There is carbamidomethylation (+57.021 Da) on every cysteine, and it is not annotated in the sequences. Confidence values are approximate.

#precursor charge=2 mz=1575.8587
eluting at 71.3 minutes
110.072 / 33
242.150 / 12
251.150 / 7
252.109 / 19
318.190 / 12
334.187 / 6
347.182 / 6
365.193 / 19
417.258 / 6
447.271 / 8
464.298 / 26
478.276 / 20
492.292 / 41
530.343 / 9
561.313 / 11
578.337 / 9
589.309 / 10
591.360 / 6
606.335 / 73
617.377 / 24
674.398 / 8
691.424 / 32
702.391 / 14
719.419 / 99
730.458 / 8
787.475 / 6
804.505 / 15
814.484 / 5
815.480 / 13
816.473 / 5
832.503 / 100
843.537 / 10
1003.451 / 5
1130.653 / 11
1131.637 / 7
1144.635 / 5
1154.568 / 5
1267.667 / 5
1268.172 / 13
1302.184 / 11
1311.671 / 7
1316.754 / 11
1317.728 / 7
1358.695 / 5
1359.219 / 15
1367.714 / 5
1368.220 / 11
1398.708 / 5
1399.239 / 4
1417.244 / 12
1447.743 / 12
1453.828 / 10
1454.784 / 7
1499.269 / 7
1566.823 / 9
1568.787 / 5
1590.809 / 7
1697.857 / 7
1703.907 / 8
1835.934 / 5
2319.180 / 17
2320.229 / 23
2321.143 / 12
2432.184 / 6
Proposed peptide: AGLLHNILPSQSTDLHHSVGTELLSLVYK[+8.0142]
Reliability: firm, 99%
Also possible: none close
Calculated monoisotopic mass: 3149.6964 Da; Error: +2.0 ppm; Explained intensity: 80%; Bond coverage: 16 of 28; From protein: DNA-dependent protein kinase catalytic subunit (PRKDC, P78527); Observed mass: 3149.703 Da
Ion assignments:
110.072 / 33 <imm(H)>
242.150 / 12 <b3>
251.150 / 7 <internal LH>
252.109 / 19 <internal HN>
318.190 / 12 <y2>
334.187 / 6 <none>
347.182 / 6 <none>
365.193 / 19 <internal LHN>
417.258 / 6 <y3>
447.271 / 8 <none>
464.298 / 26 <a5>
478.276 / 20 <internal LLHN>
492.292 / 41 <b5>
530.343 / 9 <y4>
561.313 / 11 <none>
578.337 / 9 <a6>
589.309 / 10 <b6-17>
591.360 / 6 <none>
606.335 / 73 <b6>
617.377 / 24 <y5>
674.398 / 8 <none>
691.424 / 32 <a7>
702.391 / 14 <b7-17>
719.419 / 99 <b7>
730.458 / 8 <y6>
787.475 / 6 <none>
804.505 / 15 <a8>
814.484 / 5 <b8-18>
815.480 / 13 <b8-17>
816.473 / 5 <none>
832.503 / 100 <b8>
843.537 / 10 <y7>
1003.451 / 5 <none>
1130.653 / 11 <y10>
1131.637 / 7 <none>
1144.635 / 5 <b11>
1154.568 / 5 <b22^2+>
1267.667 / 5 <b24^2+>
1268.172 / 13 <b24^2+ 13C>
1302.184 / 11 <b25-18^2+>
1311.671 / 7 <none>
1316.754 / 11 <y12>
1317.728 / 7 <none>
1358.695 / 5 <none>
1359.219 / 15 <b26-17^2+>
1367.714 / 5 <b26^2+>
1368.220 / 11 <b26^2+ 13C>
1398.708 / 5 <none>
1399.239 / 4 <none>
1417.244 / 12 <b27^2+>
1447.743 / 12 <b14>
1453.828 / 10 <y13>
1454.784 / 7 <none>
1499.269 / 7 <none>
1566.823 / 9 <none>
1568.787 / 5 <none>
1590.809 / 7 <none>
1697.857 / 7 <none>
1703.907 / 8 <none>
1835.934 / 5 <none>
2319.180 / 17 <y21>
2320.229 / 23 <none>
2321.143 / 12 <none>
2432.184 / 6 <none>

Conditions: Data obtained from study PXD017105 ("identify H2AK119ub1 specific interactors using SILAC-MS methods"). Species: Homo sapiens. Conditions of this sample: strain: HEK293T; material: nuclear extract pull-down; extract: mononucleosome pull-down, in-gel digest; bait: H2AK119ub1 mononucleosome and unmodified H2A mononucleosome mixed. For digestion, trypsin was used. The peptide ions were fragmented by HCD; the mass spectrometer was Q Exactive.